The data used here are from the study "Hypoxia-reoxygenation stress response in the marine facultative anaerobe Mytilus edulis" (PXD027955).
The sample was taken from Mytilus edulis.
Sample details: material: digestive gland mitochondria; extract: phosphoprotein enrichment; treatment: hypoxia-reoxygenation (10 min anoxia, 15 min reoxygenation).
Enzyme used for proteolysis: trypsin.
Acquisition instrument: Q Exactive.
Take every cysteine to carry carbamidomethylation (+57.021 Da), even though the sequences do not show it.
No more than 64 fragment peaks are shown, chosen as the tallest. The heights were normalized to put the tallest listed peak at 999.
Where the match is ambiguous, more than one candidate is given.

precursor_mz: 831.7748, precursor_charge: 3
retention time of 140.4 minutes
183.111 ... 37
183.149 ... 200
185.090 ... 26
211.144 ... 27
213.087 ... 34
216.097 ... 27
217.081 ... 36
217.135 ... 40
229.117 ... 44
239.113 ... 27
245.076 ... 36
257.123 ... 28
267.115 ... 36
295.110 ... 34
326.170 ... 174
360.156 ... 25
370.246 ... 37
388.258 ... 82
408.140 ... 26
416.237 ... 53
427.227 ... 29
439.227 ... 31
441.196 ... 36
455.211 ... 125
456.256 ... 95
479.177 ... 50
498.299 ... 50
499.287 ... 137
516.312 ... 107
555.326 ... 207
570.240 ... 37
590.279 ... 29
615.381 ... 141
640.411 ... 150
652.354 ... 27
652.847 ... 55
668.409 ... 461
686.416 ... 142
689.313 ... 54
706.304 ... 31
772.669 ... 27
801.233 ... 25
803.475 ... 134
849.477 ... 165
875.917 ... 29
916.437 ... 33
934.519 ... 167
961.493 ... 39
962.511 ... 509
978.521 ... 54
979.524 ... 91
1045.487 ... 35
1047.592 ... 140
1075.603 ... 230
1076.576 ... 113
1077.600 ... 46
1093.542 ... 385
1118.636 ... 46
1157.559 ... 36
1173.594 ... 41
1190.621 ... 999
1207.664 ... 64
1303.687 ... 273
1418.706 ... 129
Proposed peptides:
1. RGLEVIYMIDPIDEYAVQQLK	99%
PTMs: none; Calculated mass: 2492.2985 Da; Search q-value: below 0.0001; Protein match: HSP90A (MEDL_57432, A0A8S3UNI6); Organism: Mytilus edulis; Residues the ladder does not order: R1-E4, P11-I12, Q19-K21
Annotation:
388.258  y3
516.312  y4
615.381  y5
686.416  y6
849.477  y7
978.521  y8
1093.542  y9
1303.687  y11
652.354  y11^2
1418.706  y12
456.256  b4
555.326  b5
668.409  b6
416.237  b7^2
962.511  b8
1075.603  b9
1190.621  b10
370.246  y3-H2O
498.299  y4-H2O
499.287  y4-NH3
961.493  y8-NH3
439.227  b4-NH3
1173.594  b10-NH3
640.411  a6
934.519  a8
183.149  int. PI-CO
185.090  int. DP-CO
211.144  int. PI
213.087  int. DP
217.081  int. DE-CO
229.117  int. EV
245.076  int. DE
257.123  int. QQ
267.115  int. YM-CO
295.110  int. YM
326.170  int. IDP
360.156  int. MID
408.140  int. DEY
427.227  int. AVQQ
441.196  int. DPID
455.211  int. PIDE
479.177  int. DEYA
689.313  int. PIDEYA